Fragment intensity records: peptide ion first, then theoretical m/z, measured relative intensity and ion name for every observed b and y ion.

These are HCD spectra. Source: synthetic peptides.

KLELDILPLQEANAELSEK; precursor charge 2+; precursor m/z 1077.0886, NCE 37
147.113 25 y1
242.186 27 b2
276.155 14 y2
363.187 69 y3
371.229 34 b3
476.271 49 y4
484.313 50 b4
599.340 88 b5
605.314 31 y5
646.877 4 b11++
676.351 36 y6
712.424 79 b6
774.935 5 b14++
790.394 38 y7
825.508 57 b7
861.431 35 y8
990.474 23 y9
1035.645 9 b9
1118.532 15 y10
1231.616 10 y11
1328.669 100 y12
1441.753 22 y13
1554.837 8 y14

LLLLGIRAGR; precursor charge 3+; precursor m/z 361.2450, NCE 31
175.119 7 y1
227.175 11 b2
303.178 3 y3
315.196 8 y6++
371.738 26 y7++
428.280 100 y8++
484.822 46 y9++
629.384 4 y6
742.468 2 y7

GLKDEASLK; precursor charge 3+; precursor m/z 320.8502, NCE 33
147.113 79 y1
171.113 4 b2
260.197 36 y2
347.229 41 y3
395.719 6 y7++
414.235 2 b4
418.266 29 y4
547.309 22 y5
662.336 100 y6
701.346 2 b7